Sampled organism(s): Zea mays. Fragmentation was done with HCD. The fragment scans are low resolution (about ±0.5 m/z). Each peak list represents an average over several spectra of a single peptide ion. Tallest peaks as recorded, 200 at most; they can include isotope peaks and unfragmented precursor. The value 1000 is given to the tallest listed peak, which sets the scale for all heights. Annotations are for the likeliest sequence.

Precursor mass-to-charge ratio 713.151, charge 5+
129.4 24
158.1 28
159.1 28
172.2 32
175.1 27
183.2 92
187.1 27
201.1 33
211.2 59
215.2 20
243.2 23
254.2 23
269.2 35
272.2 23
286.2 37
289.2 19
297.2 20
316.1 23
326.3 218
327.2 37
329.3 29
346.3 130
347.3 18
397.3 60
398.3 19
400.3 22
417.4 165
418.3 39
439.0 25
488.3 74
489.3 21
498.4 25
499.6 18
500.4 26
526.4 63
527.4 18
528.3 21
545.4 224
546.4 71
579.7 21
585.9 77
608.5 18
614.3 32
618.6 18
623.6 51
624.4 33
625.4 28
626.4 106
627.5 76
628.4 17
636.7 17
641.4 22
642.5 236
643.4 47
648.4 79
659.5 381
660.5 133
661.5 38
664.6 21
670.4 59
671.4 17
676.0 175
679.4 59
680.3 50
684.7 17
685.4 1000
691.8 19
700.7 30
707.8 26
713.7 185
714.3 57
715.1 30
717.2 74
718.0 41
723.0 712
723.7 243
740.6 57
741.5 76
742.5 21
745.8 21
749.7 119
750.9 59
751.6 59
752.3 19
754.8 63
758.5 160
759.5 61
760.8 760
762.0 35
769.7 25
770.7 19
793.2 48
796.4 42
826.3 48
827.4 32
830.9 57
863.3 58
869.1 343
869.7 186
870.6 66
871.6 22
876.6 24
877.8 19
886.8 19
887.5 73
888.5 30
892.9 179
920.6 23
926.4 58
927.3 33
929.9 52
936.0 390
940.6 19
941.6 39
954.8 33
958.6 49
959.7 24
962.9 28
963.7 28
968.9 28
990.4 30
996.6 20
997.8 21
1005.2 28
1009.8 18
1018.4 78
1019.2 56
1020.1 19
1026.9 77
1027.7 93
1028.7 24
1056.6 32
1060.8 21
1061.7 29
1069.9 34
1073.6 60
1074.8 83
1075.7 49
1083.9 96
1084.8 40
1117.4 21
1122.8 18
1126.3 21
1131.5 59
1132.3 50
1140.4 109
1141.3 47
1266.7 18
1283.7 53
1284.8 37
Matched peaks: 685.4 is b17^3, 760.8 is b19^3, 723.0 is b18^3, 659.5 is y8, 869.1 is b22^3, 642.5 is y14^2 or b16^3, 545.4 is y7, 892.9 is b23^3, 417.4 is y5, 758.5 is y9, 660.5 is y8 iso1, 346.3 is y4, 749.7 is b12^2, 1140.4 is b19^2, 626.4 is b5, 1083.9 is b18^2, 183.2 is b3-H2O^2, 1074.8 is b18-H2O^2, 488.3 is y6, 887.5 is y10, 546.4 is y7 iso1, 759.5 is y9 iso1, 1073.6 is y12, 1283.7 is y14, 958.6 is y11, 418.3 is y5 iso1, 1284.8 is y14 iso1, 286.2 is b2, 269.2 is b2-NH3, 888.5 is y10 iso1, 959.7 is y11 iso1, 489.3 is y6 iso1
Top candidate: ERPQDAERRDEDEQLGQLLPLDAEVNGAAGGGR, secure, 99%
Elemental formula: C145H237N49O56
Calculated mass: 3560.7204 Da
Explained intensity: 51%
Order not shown by the fragments: E1-R2, P3-D5, A6-D12, E13-Q17, P20-L21, G30-R33